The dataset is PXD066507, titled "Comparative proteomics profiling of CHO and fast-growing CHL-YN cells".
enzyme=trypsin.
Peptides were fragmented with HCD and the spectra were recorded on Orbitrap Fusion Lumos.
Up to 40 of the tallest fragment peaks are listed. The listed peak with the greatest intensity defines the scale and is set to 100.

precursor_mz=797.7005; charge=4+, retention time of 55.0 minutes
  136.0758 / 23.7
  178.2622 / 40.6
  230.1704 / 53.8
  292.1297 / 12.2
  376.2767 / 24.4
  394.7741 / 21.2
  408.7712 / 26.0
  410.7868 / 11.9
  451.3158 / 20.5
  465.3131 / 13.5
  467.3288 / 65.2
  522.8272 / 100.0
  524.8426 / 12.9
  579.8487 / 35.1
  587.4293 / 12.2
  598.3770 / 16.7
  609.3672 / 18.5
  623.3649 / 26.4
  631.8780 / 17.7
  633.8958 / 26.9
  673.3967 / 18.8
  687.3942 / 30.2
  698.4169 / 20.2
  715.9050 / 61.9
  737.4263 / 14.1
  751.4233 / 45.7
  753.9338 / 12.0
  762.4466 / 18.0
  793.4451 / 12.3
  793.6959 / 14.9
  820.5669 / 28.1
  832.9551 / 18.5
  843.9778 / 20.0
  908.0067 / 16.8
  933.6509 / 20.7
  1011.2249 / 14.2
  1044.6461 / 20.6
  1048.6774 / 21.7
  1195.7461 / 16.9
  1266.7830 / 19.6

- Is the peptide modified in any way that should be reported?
  Yes - a TMT 6/10/11-plex tag on the N-terminus, a TMT 6/10/11-plex tag on K1, a TMT 6/10/11-plex tag on K19 and a TMT 6/10/11-plex tag on K20.

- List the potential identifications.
  (tmt)-K(tmt)QTIDNSQGAYQEAFDISK(tmt)K(tmt) (near certain)

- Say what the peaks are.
  imm. Y at 136.08 | intact tag at 230.17 | int YQ at 292.13 | y(1) at 376.28 | b(3)(2+) at 408.77 | y(3)(2+) at 410.79 | b(4)(2+) at 465.31 | y(4)(2+) at 467.33 | b(5)(2+) at 522.83 | y(5)(2+) at 524.84 | b(6)(2+) at 579.85 | b(1) at 587.43 | y(6)(2+) at 598.38 | b(7)(2+) at 623.36 | y(7)(2+) at 633.90 | b(8)(2+) at 687.39 | y(8)(2+) at 698.42 | b(9)(2+) at 715.91 | b(10)(2+) at 751.42 | y(9)-NH3(2+) at 753.93 | y(9)(2+) at 762.45 | precursor-NH3(4+) at 793.45 | precursor-NH3(4+) M+1 at 793.70 | y(3) at 820.57 | b(11)(2+) at 832.96 | y(10)(2+) at 843.98 | y(12)(2+) at 908.01 | y(4) at 933.65 | b(5) at 1044.65 | y(5) at 1048.68 | y(6) at 1195.75 | y(7) at 1266.78

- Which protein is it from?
  14-3-3 protein theta (LOC100758637, G3H132), residues 139 to 158 (not unique: other genes encoding it, 2).

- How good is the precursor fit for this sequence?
  The m/z calculates to 797.6997, so the error is +1.0 ppm.